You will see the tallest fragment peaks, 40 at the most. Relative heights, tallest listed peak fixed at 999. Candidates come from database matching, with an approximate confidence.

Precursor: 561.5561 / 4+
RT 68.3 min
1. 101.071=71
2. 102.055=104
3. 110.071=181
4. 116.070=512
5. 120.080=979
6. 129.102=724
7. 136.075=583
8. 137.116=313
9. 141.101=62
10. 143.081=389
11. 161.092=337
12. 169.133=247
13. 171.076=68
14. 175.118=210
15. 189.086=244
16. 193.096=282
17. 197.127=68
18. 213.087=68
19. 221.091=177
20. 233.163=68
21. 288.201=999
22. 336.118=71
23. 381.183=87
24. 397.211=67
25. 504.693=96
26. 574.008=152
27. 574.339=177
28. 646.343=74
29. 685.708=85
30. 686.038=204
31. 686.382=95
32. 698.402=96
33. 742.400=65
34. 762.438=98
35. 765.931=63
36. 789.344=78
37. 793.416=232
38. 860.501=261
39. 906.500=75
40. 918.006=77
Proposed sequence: STGYDPVKLFTKLFKDDIR
Estimated confidence: confident, 99%
Modified residues: none | Formula: C104H163N25O30 | Matched intensity: 67% | Cleavages seen: 10 of 18 | Protein match: SUMO-activating enzyme subunit 2 (UBA2, Q9UBT2) | Taxon: Homo sapiens | Order taken from the database: S1-T2, G3-Y4, P6-V7, L9-K12, K15-D17
Matched peaks: immonium F 120.080 | immonium Y 136.075 | a2 161.092 | internal-PV-28 169.133 | b2-18 171.076 | y1 175.118 | b2 189.086 | internal-GY-28 193.096 | internal-PV 197.127 | internal-DP 213.087 | internal-GY 221.091 | y2 288.201 | internal-GYD 336.118 | y6^2 397.211 | y14^3 574.008 | y14^3 13C 574.339 | y5 646.343 | y17^3 685.708 | y17^3 13C 686.038 | y11^2 698.402 | y12^2 762.438 | y6 793.416 | y14^2 860.501 | y7 906.500 | y15^2 918.006

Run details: Taxon: Homo sapiens. The sample: material: cell lysate; method: SILAC, Q Exactive; silac pair: MCF-10A vs MCF-7. Proteins were digested with trypsin. Peptides were fragmented with HCD.